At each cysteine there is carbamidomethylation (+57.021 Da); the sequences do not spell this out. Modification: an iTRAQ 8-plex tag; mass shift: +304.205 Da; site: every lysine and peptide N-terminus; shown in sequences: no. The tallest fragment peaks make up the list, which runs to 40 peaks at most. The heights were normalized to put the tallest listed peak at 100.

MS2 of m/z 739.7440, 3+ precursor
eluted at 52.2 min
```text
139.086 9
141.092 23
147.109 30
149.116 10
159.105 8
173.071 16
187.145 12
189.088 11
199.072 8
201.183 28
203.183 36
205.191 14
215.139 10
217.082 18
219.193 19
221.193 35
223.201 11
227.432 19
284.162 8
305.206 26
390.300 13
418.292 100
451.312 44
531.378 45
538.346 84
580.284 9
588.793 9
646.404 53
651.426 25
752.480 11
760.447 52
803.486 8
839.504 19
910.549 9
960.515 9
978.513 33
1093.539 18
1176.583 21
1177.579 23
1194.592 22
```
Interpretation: LLDNW[Dioxidation]DTLASTLSK, probability 0.90
Modified residues: dioxidation on W5
Chemical formula: C84[13C]14H161N23[15N]2O32
Calculated monoisotopic mass: 2216.2150 Da
Precursor mass error: -2.2 ppm
Bond coverage: 13 of 13
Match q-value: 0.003
Observed mass: 2216.210 Da
Fragment annotation:
ion	m/z
y1	451.312
y2	538.346
y3	651.426
y4	752.480
y5	839.504
y6	910.549
b1	418.292
b2	531.378
b3	646.404
b4	760.447
b5	978.513
b6	1093.539
b7	1194.592
b5-H2O	960.515
b7-H2O	1176.583
b7-NH3	1177.579
a1	390.300
internal TL-CO	187.145
internal DT-H2O	199.072
internal TL	215.139
internal DT	217.082

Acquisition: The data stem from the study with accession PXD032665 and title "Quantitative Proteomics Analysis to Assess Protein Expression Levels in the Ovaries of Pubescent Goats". The sample was taken from Capra hircus. The sample: strain: Anhui white goat; material: ovary; itraq mix: prepubertal and pubertal ovaries. Protein digestion was performed with trypsin. Note that the instrument was Q Exactive HF.